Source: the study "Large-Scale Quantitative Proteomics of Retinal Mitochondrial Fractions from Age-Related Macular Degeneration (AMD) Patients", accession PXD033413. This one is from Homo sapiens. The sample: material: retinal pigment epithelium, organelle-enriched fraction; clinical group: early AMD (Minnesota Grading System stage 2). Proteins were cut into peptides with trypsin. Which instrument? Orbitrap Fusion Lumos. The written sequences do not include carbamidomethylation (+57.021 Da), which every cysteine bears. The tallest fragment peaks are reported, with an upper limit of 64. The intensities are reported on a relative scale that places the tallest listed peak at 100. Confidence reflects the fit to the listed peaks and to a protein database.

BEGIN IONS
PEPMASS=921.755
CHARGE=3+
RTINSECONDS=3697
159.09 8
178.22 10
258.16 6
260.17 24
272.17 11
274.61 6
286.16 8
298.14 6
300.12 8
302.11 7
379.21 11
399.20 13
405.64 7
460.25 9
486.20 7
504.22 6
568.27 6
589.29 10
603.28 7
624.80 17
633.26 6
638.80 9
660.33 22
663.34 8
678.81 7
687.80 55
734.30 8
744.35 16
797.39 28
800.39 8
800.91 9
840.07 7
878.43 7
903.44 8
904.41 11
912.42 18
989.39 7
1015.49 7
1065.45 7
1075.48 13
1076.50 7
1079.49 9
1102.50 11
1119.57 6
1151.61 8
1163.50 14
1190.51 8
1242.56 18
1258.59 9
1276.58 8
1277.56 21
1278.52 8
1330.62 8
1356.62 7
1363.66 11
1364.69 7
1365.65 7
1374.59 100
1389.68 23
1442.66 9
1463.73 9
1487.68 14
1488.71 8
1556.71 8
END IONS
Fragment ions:
ion	m/z
y(2) +AR[+14.0157]	260.17
y(4) +AE	460.25
y(5) +E	589.29
y(6) +A	660.33
y(7) +H	797.39
y(7) 2+	399.20
y(8) +D	912.42
y(9) +Y	1075.48
y(10) +D	1190.51
y(12) +PS	1374.59
y(12) 2+	687.80
y(13) +L	1487.68
y(13) 2+	744.35
y(17) 2+	1015.49
b(4)	504.22
b(5) +E	633.26
b(6) +T	734.30
b(9) +KDW	1163.50
b(10) +I	1276.58
b(10) 2+	638.80
b(11) +L	1389.68
y(12)-H2O 2+	678.81
b(4)-H2O	486.20
b(10)-H2O	1258.59
b(13)-NH3	1556.71
b(18)-NH3 2+	1079.49
int(PSD)	300.12
int(DW)	302.11
immonium W	159.09
Proposed peptide: MDKEETKDWILPSDYDHAEAEAR[+14.0157] 75%; or MDKEETKDWILPSDYDHAEAE[+14.0157]AR 15%
Neutral mass: 2762.243 Da